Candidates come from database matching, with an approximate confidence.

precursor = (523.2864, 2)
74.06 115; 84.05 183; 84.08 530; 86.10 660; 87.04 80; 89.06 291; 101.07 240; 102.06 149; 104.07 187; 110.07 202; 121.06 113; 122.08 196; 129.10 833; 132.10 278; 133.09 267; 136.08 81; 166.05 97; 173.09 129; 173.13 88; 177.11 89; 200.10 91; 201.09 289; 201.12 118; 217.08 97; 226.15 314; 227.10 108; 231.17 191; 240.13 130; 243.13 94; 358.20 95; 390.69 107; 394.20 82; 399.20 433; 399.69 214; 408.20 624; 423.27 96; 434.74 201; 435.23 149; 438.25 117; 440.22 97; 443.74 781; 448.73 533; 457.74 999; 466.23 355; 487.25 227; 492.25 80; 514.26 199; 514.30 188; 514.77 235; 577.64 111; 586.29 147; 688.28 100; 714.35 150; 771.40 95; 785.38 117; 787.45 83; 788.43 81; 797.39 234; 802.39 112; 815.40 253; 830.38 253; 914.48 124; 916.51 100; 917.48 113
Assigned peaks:
y1 +L 132.10
y2 +V 231.17
y7 788.43
y8 +E 917.48
b5 586.29
b6 +Q 714.35
b7 +T 815.40
b7++ 408.20
b8 +V 914.48
b8++ 457.74
y7-NH3 771.40
b2-H2O 240.13
b7-H2O 797.39
b7-H2O++ 399.20
b7-NH3++ 399.69
b8-H2O++ 448.73
parent-NH3++ 514.77
Imm-T 74.06
Imm-E-H2O 84.05
Imm-K-NH3 84.08
Imm-L/I 86.10
Imm-Q 101.07
Imm-E 102.06
Call: KERGDQTVL (confidence 0.98)
PTMs: none
Error: +1.8 ppm
Matched intensity: 48%
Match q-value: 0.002
Source protein: Recombining binding protein suppressor of hairless (RBPJ, Q06330)
Position in protein: 41-49
Measured neutral mass: 1044.558 Da

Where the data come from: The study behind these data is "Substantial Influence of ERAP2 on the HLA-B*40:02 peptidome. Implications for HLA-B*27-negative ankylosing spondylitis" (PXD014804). Source organism: Homo sapiens. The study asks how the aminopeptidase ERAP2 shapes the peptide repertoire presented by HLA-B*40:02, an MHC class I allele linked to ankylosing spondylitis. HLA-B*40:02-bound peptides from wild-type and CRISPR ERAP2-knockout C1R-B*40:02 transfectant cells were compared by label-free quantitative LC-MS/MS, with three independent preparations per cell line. The sample: strain: HMy2.C1R transfected with HLA-B*40:02; material: B lymphoblastoid cells; extract: HLA class I-bound peptides (W6/32 immunoaffinity, acid elution). The peptides were measured without protease digestion. Instrument used: Q Exactive. Fragmentation used: HCD.